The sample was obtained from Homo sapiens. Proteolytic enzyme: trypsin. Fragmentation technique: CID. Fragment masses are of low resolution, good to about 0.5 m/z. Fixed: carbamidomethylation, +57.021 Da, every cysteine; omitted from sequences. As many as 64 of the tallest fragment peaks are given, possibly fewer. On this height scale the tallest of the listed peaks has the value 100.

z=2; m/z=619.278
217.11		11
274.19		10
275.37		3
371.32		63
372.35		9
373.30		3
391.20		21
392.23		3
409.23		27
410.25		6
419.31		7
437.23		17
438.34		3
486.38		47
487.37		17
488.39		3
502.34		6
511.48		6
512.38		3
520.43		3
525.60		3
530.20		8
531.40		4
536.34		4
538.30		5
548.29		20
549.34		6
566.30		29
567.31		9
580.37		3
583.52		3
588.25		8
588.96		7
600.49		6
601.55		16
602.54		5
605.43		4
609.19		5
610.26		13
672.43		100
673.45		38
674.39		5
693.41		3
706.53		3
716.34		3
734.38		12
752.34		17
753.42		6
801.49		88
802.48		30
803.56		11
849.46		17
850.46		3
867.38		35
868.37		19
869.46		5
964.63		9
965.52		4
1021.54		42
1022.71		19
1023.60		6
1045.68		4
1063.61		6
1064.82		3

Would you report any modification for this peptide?
No modification to report.

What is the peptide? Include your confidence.
TDGYEWDPVR
Assignment confidence: very strong

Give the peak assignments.
672.43 y5; 801.49 y6; 371.32 y3; 486.38 y4; 1021.54 y8; 673.45 y5 iso1; 867.38 b7; 802.48 y6 iso1; 566.30 b5; 409.23 a4; 548.29 b5-H2O; 868.37 b7 iso1; 1022.71 y8 iso1; 437.23 b4; 752.34 b6; 487.37 y4 iso1; 849.46 b7-H2O; 610.26 prec-H2O 2+; 734.38 b6-H2O; 217.11 b2; 274.19 b3 or y2; 372.35 y3 iso1; 567.31 b5 iso1; 964.63 y7; 419.31 b4-H2O; 1063.61 b9; 549.34 b5-H2O iso1; 753.42 b6 iso1; 511.48 y8 2+; 538.30 a5; 965.52 y7 iso1; 438.34 b4 iso1; 850.46 b7-H2O iso1

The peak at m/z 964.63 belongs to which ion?
m/z 964.63 corresponds to y7, i.e. the last 7 residues (YEWDPVR), charge 1+.

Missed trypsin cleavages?
None present.

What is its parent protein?
EGF-containing fibulin-like extracellular matrix protein 1 (EFEMP1, Q12805), residues 30 to 39.